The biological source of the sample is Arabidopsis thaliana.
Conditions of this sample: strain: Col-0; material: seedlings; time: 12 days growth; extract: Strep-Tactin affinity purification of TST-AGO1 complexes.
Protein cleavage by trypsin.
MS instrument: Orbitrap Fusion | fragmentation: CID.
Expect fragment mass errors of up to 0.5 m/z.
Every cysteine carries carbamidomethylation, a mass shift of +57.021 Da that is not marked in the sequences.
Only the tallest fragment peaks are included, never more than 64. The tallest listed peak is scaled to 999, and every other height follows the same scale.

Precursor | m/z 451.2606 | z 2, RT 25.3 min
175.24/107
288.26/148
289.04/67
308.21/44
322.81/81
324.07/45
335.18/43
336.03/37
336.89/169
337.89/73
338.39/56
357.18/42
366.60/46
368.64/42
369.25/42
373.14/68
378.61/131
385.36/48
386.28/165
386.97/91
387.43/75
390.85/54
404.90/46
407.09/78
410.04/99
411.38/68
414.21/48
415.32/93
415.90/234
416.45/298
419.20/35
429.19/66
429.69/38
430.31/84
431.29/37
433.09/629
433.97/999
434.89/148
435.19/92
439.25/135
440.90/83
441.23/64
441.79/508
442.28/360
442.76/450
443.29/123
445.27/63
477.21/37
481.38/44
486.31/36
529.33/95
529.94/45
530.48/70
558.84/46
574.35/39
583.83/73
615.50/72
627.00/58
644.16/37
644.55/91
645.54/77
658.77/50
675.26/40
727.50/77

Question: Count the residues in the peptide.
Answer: 8 residues.

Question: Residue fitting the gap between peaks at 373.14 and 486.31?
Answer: Spacing 113.17 -> leucine or isoleucine (L/I), residue mass 113.08.

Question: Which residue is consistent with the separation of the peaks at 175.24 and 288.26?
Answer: The gap comes to 113.02. The residue that fits is leucine or isoleucine (L/I), residue mass 113.08.

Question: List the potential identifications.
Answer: AGEDLKLR
Estimated probability: 99%

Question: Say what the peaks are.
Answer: 175.24 is y1, 288.26 is y2, 322.81 is y5^2+, 373.14 is b4, 415.90 is y7^2+, 416.45 is y3, 441.79 is p-18^2+, 486.31 is b5, 529.33 is y4, 644.55 is y5, 727.50 is b7